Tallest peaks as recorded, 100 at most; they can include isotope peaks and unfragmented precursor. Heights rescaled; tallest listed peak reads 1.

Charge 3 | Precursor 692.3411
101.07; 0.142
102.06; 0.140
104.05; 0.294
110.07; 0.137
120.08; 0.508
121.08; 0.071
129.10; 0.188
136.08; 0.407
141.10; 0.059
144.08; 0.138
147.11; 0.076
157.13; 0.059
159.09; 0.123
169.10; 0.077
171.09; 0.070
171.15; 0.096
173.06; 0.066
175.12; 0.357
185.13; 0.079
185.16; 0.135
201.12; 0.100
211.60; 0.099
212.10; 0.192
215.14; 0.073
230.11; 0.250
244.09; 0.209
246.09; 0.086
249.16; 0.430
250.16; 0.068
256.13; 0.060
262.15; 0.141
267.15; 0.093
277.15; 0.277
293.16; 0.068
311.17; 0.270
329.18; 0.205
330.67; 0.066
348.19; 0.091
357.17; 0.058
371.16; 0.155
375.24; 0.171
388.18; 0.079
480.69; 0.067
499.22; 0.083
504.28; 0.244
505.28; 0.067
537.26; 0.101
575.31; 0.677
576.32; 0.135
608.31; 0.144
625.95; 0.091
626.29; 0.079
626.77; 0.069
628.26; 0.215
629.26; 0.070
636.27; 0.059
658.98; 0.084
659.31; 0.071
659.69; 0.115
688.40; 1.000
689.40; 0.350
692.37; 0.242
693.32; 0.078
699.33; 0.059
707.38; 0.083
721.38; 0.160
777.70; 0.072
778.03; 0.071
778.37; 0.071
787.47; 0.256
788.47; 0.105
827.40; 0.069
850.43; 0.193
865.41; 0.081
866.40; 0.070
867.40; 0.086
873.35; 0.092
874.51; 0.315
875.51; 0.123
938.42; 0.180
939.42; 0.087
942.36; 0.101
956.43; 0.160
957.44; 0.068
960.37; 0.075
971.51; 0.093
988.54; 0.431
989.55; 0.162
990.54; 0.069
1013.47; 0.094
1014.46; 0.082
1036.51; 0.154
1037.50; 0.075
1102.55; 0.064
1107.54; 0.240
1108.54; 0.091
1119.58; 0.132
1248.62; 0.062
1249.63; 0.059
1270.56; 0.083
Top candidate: QTVPASDQEMNSVLAELSR [0.99]
Modified residues: none
Elemental formula: C85H143N25O33S
Precursor error: +0.7 ppm
Intensity explained: 56%
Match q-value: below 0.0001
Neutral mass: 2074.001 Da
Annotated peaks: 101.07 [a1], 102.06 [imm E], 104.05 [imm M], 141.10 [internal PA-CO], 157.13 [internal LA-CO], 169.10 [internal PA], 175.12 [y1], 185.13 [internal LA], 201.12 [internal TV], 212.10 [b2-H2O], 230.11 [b2], 244.09 [internal DQ], 246.09 [internal MN], 256.13 [internal PAS], 262.15 [y2], 311.17 [b3-H2O], 329.18 [b3], 371.16 [internal PASD], 375.24 [y3], 499.22 [internal PASDQ], 504.28 [y4], 505.28 [y4+i], 575.31 [y5], 576.32 [y5+i], 628.26 [internal PASDQE], 629.26 [internal PASDQE+i], 688.40 [y6], 689.40 [y6+i], 699.33 [b7], 787.47 [y7], 788.47 [y7+i], 865.41 [y16-NH3²⁺], 874.51 [y8], 875.51 [y8+i], 938.42 [b9-H2O], 939.42 [b9-H2O+i], 956.43 [b9], 957.44 [b9+i], 971.51 [y9-NH3], 988.54 [y9], 989.55 [y9+i], 990.54 [y9+2i], 1102.55 [y10-NH3], 1119.58 [y10], 1248.62 [y11], 1249.63 [y11+i]
Likely interfering peptide: LYAWELAFQDK (2+, m/z 692.35): 147.11 [y1], 277.15 [b2], 348.19 [b3], 537.26 [y4], 608.31 [y5], 721.38 [y6], 850.43 [y7], 1036.51 [y8], 1107.54 [y9]

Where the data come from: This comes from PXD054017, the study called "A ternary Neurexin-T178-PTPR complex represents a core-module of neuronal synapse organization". Organisms in this study: Mus musculus and Rattus norvegicus. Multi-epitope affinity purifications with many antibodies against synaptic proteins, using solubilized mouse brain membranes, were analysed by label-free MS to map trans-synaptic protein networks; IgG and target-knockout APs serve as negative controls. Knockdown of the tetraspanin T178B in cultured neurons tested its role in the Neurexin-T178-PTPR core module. Brain or neuron membrane fractions solubilized in CL-91, affinity-purified, run briefly on SDS-PAGE, lanes cut in two sections, in-gel trypsin digest; nanoLC C18, acetic acid/acetonitrile gradient, Orbitrap Elite (CID top10) or Q Exactive HF-X (HCD top25), positive mode. Recorded for this sample: material: brain membrane fraction; treatment: none (input membranes); method: Q Exactive HF-X, HCD top25. enzyme=trypsin. Ions fragmented via HCD.